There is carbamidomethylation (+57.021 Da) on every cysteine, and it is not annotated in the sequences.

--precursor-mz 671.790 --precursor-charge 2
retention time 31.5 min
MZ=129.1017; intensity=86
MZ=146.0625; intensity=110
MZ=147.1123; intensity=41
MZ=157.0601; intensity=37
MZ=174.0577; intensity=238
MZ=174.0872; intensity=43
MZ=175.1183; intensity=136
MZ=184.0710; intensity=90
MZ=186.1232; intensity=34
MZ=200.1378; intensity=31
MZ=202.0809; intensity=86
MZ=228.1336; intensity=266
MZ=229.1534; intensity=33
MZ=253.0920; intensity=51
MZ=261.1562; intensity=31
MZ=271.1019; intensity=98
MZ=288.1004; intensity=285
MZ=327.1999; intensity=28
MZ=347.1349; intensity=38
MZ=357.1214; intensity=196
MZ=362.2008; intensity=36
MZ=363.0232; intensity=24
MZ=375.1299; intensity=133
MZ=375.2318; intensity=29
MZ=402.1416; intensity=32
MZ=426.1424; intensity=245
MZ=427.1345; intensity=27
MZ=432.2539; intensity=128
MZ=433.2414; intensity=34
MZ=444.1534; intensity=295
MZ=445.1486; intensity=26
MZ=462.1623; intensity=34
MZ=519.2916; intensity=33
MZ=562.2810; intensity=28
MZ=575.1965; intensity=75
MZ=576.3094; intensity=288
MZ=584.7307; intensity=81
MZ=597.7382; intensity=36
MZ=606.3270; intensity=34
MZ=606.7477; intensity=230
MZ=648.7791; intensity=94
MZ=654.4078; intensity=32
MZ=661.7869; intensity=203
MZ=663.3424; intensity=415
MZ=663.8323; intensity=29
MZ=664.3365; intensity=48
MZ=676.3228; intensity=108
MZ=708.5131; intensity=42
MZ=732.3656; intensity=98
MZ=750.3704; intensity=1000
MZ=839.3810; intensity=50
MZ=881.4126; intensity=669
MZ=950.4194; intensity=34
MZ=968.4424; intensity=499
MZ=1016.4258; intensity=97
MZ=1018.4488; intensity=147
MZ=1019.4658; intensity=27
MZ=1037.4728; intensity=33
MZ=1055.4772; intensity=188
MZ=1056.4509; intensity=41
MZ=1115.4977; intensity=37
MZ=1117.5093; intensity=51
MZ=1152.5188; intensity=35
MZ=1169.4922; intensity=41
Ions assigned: 175.1183 y_1; 375.2318 y_3; 432.2539 y_4; 519.2916 y_5; 576.3094 y_6; 663.3424 y_7; 750.3704 y_8; 881.4126 y_9; 968.4424 y_10; 1055.4772 y_11; 174.0577 b_1; 288.1004 b_2; 375.1299 b_3; 462.1623 b_4; 732.3656 y_8-H2O; 950.4194 y_10-H2O; 1037.4728 y_11-H2O; 357.1214 b_3-H2O; 444.1534 b_4-H2O; 575.1965 b_5-H2O; 146.0625 a_1; 347.1349 a_3; 174.0872 int(NS-CO); 184.0710 int(NS-H2O); 202.0809 int(NS)
Proposed peptides:
1) [+42.0106]-MNSSMSSGSGSLR (0.99)
Modified residues: acetylation on the N-terminus; Elemental formula: C50H87N17O22S2; Calculated monoisotopic mass: 1341.5653 Da; Explained intensity: 66%; Cleavages seen: 11 of 12; Protein match: Disks large homolog 3 (DLG3, Q92796); Taxon: Homo sapiens; Order not fixed by the main ion series: S11-L12

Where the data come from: The analysed material came from Homo sapiens. These are HCD spectra.